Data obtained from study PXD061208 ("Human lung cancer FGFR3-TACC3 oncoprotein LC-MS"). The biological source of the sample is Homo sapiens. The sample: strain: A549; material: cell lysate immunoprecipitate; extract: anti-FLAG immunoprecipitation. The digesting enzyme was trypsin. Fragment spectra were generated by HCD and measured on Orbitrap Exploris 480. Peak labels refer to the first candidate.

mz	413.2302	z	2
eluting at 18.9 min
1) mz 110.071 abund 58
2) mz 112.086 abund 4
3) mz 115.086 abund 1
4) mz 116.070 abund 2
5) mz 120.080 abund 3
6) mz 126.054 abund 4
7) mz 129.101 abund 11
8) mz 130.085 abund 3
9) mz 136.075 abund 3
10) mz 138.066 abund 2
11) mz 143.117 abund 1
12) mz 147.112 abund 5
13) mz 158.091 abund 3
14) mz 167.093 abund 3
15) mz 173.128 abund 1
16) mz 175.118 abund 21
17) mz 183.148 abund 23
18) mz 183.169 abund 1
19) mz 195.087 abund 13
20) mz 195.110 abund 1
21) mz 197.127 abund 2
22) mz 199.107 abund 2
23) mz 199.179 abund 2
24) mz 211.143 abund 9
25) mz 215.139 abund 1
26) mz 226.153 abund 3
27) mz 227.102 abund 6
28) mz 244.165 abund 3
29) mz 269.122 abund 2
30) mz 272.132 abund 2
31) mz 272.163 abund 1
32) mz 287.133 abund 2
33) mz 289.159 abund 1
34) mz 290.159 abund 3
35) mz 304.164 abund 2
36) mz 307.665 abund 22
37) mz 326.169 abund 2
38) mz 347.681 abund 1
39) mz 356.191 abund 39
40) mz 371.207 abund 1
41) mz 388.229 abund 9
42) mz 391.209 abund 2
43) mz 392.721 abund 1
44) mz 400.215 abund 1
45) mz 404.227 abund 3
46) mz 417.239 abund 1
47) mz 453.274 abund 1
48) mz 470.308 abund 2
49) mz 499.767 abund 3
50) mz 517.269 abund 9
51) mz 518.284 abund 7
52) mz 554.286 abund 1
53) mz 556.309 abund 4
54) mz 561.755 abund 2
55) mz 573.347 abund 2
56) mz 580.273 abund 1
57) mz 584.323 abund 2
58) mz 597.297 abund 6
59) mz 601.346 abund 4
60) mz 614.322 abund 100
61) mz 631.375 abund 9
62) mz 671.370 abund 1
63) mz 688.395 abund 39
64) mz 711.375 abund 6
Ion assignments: 110.071 is imm. H, 688.395 is y6, 175.118 is y1, 195.087 is b2, 631.375 is y5, 112.086 is imm. R-NH3, 158.091 is y1-NH3, 167.093 is a2, 404.227 is prec-H2O++, 290.159 is b3-H2O, 287.133 is y2-NH3, 391.209 is b4-H2O, 417.239 is y3, 671.370 is y6-NH3, 400.215 is y3-NH3
Candidate sequences:
  HGLTLER (0.99)
Mods: none
Elemental formula: C35H60N12O11
Theoretical neutral mass: 824.4505 Da
Error: -5.6 ppm
Matched intensity: 34%
Cleavages seen: 4 of 6
Protein: Enhancer of mRNA-decapping protein 3 (EDC3, Q96F86)
Neutral mass: 824.446 Da